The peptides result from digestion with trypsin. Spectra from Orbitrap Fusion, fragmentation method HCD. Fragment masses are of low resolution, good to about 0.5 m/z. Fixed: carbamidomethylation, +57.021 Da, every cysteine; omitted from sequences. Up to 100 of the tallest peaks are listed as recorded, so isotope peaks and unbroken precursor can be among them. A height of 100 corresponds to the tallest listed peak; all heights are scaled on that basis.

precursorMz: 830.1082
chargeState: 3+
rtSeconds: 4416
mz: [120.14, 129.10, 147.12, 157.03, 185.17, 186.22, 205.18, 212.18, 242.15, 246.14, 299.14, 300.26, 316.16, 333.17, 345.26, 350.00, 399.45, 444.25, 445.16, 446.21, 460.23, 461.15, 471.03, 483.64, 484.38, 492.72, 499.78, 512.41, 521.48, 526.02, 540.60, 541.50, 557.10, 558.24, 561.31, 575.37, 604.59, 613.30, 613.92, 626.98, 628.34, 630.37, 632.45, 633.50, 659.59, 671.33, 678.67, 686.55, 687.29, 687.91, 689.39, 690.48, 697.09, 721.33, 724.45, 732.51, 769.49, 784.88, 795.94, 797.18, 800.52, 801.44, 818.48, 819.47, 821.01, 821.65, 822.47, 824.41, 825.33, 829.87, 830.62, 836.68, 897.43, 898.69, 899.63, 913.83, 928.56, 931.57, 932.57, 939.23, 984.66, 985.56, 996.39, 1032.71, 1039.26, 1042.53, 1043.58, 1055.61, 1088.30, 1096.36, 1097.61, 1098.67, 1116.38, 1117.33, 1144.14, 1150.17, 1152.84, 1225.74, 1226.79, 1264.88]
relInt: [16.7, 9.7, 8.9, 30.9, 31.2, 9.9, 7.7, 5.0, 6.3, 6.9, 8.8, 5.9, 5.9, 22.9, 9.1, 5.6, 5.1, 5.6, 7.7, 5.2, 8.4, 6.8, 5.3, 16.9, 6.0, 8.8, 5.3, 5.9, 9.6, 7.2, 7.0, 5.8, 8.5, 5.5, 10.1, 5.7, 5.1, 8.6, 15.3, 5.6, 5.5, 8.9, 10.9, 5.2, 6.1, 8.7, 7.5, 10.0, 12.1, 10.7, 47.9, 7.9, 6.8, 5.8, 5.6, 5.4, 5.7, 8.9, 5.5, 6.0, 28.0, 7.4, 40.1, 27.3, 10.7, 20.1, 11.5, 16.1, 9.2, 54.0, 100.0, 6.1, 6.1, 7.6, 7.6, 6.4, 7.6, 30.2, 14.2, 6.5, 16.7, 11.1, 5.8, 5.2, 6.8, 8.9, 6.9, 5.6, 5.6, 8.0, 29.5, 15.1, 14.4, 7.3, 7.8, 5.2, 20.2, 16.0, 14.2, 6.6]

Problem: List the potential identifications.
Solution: AILDAQRDTIQFGQIEGATDVVK
Match probability: 0.99

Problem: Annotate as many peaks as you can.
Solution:
m/z 689.39: y7
m/z 818.48: y8
m/z 185.17: b2
m/z 157.03: a2
m/z 931.57: y9
m/z 1097.61: b10
m/z 800.52: y8-H2O or y22-H2O^3
m/z 819.47: y8+i
m/z 1152.84: y21^2
m/z 984.66: b9
m/z 120.14: imm(F)
m/z 824.41: p-H2O^3
m/z 1225.74: b11
m/z 1098.67: b10+i
m/z 932.57: y9+i
m/z 1226.79: b11+i
m/z 985.56: b9+i
m/z 632.45: y6
m/z 561.31: y5
m/z 129.10: y1-H2O
m/z 345.26: y3
m/z 147.12: y1
m/z 613.30: b11^2
m/z 460.23: y4
m/z 1096.36: y20^2
m/z 690.48: y7+i
m/z 246.14: y2
m/z 939.23: y17^2
m/z 484.38: b5
m/z 633.50: y6+i

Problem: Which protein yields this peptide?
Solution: Aspartokinase (ask, A0A2N9AWV4), residues 325 to 347 (shared; other genes: 2).

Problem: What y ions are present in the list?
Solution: y1, y2, y3, y4, y5, y6, y7, y8, y9, y17, y20 and y21.